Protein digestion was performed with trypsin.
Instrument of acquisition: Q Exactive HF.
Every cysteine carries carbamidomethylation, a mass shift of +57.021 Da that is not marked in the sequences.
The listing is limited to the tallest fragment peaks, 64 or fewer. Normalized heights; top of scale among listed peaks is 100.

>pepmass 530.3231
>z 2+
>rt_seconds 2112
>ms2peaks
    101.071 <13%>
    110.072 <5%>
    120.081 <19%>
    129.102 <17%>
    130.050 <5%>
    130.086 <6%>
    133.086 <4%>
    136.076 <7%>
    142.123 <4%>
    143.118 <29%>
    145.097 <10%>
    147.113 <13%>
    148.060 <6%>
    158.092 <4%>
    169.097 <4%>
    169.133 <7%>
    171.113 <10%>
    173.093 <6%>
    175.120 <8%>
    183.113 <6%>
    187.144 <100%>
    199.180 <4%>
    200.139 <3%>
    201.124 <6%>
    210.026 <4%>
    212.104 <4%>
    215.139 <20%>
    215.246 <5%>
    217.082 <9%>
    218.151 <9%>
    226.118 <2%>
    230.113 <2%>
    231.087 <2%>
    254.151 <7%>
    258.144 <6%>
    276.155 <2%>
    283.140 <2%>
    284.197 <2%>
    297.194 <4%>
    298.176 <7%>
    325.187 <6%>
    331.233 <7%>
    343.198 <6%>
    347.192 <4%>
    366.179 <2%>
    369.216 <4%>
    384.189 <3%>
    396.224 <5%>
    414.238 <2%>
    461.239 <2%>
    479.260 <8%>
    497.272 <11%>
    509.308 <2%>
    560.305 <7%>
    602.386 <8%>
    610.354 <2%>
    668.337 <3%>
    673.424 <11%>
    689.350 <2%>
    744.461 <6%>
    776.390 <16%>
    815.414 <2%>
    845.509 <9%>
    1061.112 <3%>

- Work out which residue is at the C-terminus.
  Lysine, written K.

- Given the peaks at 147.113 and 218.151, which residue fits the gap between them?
  The gap equals 71.038 and corresponds to alanine (A), which has a residue mass of 71.037.

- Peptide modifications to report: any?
  Negative.

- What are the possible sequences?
  1) TLTAAGTLIAK, probability 99%

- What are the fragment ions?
  147.113 y(1), 218.151 y(2), 331.233 y(3), 602.386 y(6), 673.424 y(7), 744.461 y(8), 845.509 y(9), 215.139 b(2), 129.102 y(1)-H2O, 130.086 y(1)-NH3, 200.139 y(2)-H2O, 201.124 y(2)-NH3, 298.176 b(3)-H2O, 369.216 b(4)-H2O, 497.272 b(6)-H2O, 187.144 a(2), 145.097 internal-TA-CO, 173.093 internal-TA, 212.104 internal-AGT-H2O, 230.113 internal-AGT, 343.198 internal-AGTL